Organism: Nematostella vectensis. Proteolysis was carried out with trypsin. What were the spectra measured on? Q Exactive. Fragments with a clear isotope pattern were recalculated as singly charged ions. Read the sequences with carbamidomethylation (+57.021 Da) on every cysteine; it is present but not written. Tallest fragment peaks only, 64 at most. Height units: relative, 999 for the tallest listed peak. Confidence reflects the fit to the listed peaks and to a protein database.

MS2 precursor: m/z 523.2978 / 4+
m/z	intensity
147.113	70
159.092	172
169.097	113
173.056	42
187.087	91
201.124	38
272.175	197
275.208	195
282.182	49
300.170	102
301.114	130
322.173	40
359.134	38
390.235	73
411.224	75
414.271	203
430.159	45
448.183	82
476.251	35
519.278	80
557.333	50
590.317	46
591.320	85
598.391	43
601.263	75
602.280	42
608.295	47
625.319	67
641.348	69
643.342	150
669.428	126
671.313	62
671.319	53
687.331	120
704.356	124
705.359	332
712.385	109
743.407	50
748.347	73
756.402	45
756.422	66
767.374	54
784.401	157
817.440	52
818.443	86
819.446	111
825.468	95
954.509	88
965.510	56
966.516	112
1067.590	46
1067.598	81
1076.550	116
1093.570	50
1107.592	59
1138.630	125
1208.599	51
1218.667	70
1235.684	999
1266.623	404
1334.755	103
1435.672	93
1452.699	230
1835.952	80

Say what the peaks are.
147.113: y1+
201.124: b2+
282.182: int. PAL
411.224: int. PALE
641.348: y5+
643.342: b6+
712.385: y6+
756.422: b7+
825.468: y7+
954.509: y8+
1067.598: y9+
1138.630: y10+
1218.667: y11-NH3+
1235.684: y11+
1334.755: y12+

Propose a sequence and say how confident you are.
  ISSVQQIVPALELANSHRK (prob. 99%)